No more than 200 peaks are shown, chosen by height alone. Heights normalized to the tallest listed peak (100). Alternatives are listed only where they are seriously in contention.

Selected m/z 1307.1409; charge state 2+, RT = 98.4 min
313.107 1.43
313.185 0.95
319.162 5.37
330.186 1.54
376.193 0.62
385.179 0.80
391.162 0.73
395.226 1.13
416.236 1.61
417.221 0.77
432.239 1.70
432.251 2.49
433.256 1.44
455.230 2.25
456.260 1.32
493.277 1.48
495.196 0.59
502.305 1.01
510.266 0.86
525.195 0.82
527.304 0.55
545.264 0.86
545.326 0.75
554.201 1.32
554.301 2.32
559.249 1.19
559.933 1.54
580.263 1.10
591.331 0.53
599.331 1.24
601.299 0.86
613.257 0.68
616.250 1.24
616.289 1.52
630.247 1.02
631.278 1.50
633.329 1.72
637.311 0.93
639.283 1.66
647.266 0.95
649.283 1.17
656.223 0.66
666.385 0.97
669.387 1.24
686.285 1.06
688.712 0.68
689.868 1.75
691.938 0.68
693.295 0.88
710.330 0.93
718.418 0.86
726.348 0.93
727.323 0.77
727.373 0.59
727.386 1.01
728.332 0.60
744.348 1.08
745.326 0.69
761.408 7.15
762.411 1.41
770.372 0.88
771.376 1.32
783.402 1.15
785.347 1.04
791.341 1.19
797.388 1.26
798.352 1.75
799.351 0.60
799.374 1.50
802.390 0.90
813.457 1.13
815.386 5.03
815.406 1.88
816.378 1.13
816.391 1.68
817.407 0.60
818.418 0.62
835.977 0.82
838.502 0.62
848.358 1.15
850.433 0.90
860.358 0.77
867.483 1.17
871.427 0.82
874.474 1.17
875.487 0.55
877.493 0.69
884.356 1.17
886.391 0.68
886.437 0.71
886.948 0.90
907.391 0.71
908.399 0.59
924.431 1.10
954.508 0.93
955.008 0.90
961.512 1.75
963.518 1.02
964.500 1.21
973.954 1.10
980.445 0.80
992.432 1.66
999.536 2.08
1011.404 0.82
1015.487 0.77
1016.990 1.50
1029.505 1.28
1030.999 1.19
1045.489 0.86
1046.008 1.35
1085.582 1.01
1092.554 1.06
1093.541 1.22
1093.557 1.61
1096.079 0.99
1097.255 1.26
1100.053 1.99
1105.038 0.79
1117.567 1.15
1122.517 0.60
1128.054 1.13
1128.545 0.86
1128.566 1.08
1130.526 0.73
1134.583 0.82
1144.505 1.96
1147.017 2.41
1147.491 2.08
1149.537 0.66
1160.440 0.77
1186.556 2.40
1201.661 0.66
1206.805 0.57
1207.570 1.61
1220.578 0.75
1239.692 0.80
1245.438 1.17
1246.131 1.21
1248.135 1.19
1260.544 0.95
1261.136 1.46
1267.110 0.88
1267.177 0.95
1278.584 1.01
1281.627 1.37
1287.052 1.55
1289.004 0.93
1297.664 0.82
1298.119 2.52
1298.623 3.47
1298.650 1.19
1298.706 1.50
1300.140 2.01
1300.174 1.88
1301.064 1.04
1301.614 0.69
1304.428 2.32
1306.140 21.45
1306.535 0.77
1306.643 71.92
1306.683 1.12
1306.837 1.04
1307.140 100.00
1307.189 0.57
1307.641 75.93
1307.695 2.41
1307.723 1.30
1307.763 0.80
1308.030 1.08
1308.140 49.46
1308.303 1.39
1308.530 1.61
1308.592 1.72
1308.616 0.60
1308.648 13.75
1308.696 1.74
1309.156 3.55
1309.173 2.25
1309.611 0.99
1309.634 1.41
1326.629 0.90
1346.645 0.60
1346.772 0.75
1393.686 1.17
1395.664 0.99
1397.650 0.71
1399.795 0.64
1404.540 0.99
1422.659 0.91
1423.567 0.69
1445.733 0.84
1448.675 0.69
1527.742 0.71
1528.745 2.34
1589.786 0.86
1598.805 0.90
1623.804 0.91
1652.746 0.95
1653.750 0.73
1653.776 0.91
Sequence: no reliable match

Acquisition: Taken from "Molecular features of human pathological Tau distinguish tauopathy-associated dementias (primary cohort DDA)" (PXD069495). Taxon: Homo sapiens. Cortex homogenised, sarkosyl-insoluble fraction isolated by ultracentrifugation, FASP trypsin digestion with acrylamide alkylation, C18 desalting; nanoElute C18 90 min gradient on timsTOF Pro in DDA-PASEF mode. Sample details: material: cerebral cortex; clinical group: Alzheimer disease; extract: sarkosyl-insoluble fraction. For digestion, trypsin was used. MS used: timsTOF Pro.